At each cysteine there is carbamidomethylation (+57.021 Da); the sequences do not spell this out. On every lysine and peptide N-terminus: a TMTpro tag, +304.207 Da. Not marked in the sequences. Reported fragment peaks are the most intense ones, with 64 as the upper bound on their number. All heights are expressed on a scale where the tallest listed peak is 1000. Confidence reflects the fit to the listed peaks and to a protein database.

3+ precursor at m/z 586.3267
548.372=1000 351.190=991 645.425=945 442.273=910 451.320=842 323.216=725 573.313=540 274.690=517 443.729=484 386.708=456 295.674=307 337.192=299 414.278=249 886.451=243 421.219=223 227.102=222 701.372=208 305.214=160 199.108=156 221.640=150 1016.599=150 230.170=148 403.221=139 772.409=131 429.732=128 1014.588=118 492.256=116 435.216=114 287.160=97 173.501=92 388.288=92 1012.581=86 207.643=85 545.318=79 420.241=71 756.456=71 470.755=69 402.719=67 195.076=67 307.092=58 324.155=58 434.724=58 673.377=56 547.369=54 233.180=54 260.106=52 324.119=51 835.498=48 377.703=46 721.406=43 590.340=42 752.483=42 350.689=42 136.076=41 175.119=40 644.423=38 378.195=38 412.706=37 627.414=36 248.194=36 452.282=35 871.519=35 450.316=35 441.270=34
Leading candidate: HMQANPEPPK
Estimated probability: 99%
Elemental formula: C65[13C]14H127N17[15N]4O21S
Theoretical neutral mass: 1755.9587 Da
Share of listed intensity explained: 77%
Cleavages seen: 9 of 9
Residues whose order the peaks leave open: none
Peak annotations: 199.108 is internal PE-CO; 221.640 is b1++; 227.102 is internal PE; 260.106 is internal MQ; 274.690 is y2++; 287.160 is b2++; 305.214 is cleaved tag; 323.216 is y3++; 324.155 is internal PEP; 351.190 is b3++; 377.703 is b4-H2O++; 378.195 is b4-NH3++; 386.708 is b4++; 414.278 is a1; 434.724 is b5-H2O++; 435.216 is b5-NH3++; 442.273 is b1; 443.729 is b5++; 451.320 is y1; 492.256 is b6++; 545.318 is a2; 548.372 is y2; 573.313 is b2; 627.414 is y3-H2O; 645.425 is y3; 673.377 is a3; 701.372 is b3; 756.456 is y4-H2O; 772.409 is b4; 871.519 is y5; 886.451 is b5

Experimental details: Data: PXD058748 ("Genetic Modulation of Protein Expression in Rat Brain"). The sample comes from Rattus norvegicus. The sample: material: whole brain. The proteins had been digested by trypsin. Measured on Orbitrap Fusion (HCD).